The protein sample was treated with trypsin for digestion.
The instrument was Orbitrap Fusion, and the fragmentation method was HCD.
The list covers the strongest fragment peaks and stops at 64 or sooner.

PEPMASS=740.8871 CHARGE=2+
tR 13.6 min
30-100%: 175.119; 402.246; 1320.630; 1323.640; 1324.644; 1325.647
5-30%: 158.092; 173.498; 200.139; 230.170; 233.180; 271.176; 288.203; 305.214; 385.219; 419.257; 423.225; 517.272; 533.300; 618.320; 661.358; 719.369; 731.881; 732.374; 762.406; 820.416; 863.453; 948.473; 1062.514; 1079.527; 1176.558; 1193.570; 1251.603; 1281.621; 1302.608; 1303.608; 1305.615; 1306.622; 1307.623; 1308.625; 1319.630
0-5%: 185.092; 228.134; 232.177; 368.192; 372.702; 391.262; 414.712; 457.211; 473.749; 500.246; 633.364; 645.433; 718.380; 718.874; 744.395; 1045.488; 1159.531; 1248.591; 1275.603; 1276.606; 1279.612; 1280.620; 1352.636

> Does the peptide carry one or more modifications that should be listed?
Yes, it bears a TMTpro tag on the N-terminus.

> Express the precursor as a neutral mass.
It is 1479.760 Da, since (m/z − 1.00728) × 2 gives that value.

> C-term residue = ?
R (arginine).

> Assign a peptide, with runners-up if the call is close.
{"[TMTpro]-NNQTTTDNLR": 0.99}

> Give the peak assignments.
y1-NH3 = 158.092 | y1 = 175.119 | int NL-CO = 200.139 | int NL = 228.134 | y2-NH3 = 271.176 | y2 = 288.203 | cleaved tag = 305.214 | y3-NH3 = 385.219 | a1 = 391.262 | y3 = 402.246 | b1 = 419.257 | y4-NH3 = 500.246 | y4 = 517.272 | b2 = 533.300 | y5 = 618.320 | a3 = 633.364 | b3 = 661.358 | y6 = 719.369 | parent-H2O²⁺ = 731.881 | parent-NH3²⁺ = 732.374 | b4-H2O = 744.395 | b4 = 762.406 | y7 = 820.416 | b5 = 863.453 | y8 = 948.473 | y9-NH3 = 1045.488 | y9 = 1062.514 | b7 = 1079.527 | b8 = 1193.570